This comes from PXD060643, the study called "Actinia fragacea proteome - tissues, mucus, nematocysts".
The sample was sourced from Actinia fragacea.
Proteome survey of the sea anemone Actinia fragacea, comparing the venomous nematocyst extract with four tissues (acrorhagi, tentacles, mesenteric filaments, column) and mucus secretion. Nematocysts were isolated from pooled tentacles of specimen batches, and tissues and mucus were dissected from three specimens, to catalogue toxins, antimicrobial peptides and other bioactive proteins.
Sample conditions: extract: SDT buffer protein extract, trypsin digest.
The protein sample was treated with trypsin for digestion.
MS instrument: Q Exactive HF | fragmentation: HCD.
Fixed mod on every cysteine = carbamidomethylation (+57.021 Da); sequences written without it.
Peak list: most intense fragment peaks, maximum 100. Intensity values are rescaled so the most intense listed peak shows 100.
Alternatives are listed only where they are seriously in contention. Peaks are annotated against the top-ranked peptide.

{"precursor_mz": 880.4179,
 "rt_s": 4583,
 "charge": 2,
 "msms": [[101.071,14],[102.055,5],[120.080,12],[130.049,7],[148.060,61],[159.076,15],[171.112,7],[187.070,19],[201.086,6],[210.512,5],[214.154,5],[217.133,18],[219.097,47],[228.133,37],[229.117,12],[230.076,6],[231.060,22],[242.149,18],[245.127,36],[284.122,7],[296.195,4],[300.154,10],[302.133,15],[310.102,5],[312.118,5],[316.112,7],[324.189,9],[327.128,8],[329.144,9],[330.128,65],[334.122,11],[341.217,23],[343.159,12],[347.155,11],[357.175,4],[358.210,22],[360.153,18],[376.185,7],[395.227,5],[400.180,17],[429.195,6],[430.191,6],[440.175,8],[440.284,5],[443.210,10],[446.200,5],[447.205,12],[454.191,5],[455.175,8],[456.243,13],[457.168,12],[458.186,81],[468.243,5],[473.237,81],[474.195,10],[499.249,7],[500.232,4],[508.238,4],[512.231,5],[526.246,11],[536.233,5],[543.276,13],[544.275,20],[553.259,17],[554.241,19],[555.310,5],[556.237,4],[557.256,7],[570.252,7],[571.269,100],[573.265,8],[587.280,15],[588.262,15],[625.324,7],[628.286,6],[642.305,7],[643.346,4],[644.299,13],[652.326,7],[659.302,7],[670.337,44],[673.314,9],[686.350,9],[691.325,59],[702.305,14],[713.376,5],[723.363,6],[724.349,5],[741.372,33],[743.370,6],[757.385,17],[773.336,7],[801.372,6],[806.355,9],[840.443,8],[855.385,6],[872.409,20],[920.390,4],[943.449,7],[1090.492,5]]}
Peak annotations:
| m/z | ion |
|---|---|
| 148.060 | y_1 +E |
| 219.097 | y_2 +A |
| 334.122 | y_3 +D |
| 447.205 | y_4 +L |
| 691.325 | y_6 +PF |
| 806.355 | y_7 +D |
| 920.390 | y_8 +N |
| 1090.492 | y_10 +AV |
| 231.060 | b_2 +DD |
| 330.128 | b_3 +V |
| 458.186 | b_4 +Q |
| 571.269 | b_5 +L |
| 670.337 | b_6 +V |
| 741.372 | b_7 +A |
| 840.443 | b_8 +V |
| 130.049 | y_1-H2O |
| 201.086 | y_2-H2O |
| 316.112 | y_3-H2O |
| 429.195 | y_4-H2O |
| 673.314 | y_6-H2O |
| 312.118 | b_3-H2O |
| 440.175 | b_4-H2O |
| 553.259 | b_5-H2O |
| 554.241 | b_5-NH3 |
| 652.326 | b_6-H2O |
| 723.363 | b_7-H2O |
| 724.349 | b_7-NH3 |
| 302.133 | a_3 |
| 430.191 | a_4 |
| 543.276 | a_5 |
| 713.376 | a_7 |
| 159.076 | DA-CO internal |
| 171.112 | VA internal |
| 187.070 | DA internal |
| 214.154 | QL-CO internal |
| 217.133 | PF-CO internal |
| 228.133 | VQ internal |
| 229.117 | LD internal |
| 230.076 | ND internal |
| 242.149 | QL internal |
| 245.127 | PF internal |
| 300.154 | LDA internal |
| 327.128 | NDP internal |
| 329.144 | VND internal |
| 341.217 | VQL internal |
| 343.159 | DVQ internal |
| 358.210 | PFL internal |
| 360.153 | DPF internal |
| 376.185 | FLD internal |
| 400.180 | AVND internal |
| 440.284 | VQLV internal |
| 456.243 | DVQL internal |
| 473.237 | DPFL internal |
| 474.195 | NDPF internal |
| 544.275 | PFLDA internal |
| 101.071 | imm(Q) |
| 102.055 | imm(E) |
| 120.080 | imm(F) |
Sequences that fit:
1. DDVQLVAVNDPFLDAE, very high
Molecular formula: C77H118N18O29
Share of listed intensity explained: 78%
Protein: Glyceraldehyde-3-phosphate dehydrogenase (LOC116300146, A0A6P8I9T7)
Location: 25-40
Measured neutral mass: 1758.821 Da
Peptide ends: one end was not made by the enzyme
Stretches of unproven order: P11-F12